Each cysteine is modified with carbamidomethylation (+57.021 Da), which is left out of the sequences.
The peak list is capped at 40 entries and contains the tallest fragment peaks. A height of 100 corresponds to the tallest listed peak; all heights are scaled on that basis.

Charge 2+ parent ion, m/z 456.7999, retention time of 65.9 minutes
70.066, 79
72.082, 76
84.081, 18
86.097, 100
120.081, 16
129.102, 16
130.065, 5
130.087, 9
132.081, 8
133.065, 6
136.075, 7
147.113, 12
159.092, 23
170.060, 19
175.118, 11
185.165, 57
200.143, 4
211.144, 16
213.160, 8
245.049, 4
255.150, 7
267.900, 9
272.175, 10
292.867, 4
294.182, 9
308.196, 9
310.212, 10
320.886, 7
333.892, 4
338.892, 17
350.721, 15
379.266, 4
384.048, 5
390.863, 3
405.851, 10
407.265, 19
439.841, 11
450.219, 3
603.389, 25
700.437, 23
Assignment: VLPPLVFK, 98%
Mods: none; Chemical formula: C47H77N9O9; Calculated mass: 911.5844 Da; Share of listed intensity explained: 74%; Neutral mass: 911.585 Da
Peak labels:
147.113  y1
294.182  y2
603.389  y5
700.437  y6
350.721  y6(2+)
213.160  b2
310.212  b3
407.265  b4
129.102  y1-H2O
130.087  y1-NH3
185.165  a2
211.144  LP internal
308.196  LPP internal
70.066  imm P
72.082  imm V
84.081  imm K-NH3
86.097  imm L/I
120.081  imm F

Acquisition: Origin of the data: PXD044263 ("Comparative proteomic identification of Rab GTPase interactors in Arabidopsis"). The sample was prepared from Arabidopsis thaliana. Conditions of this sample: strain: Col-0; material: roots; treatment: naphthyl acetic acid; dose: 5 µM; time: 3 days after treatment (17 days growth); medium: 0.3x Murashige and Skoog, 1% sucrose, liquid; extract: anti-GFP co-immunoprecipitation of crosslinked microsomes. Proteins were cut into peptides with trypsin. The spectra were recorded on Q Exactive.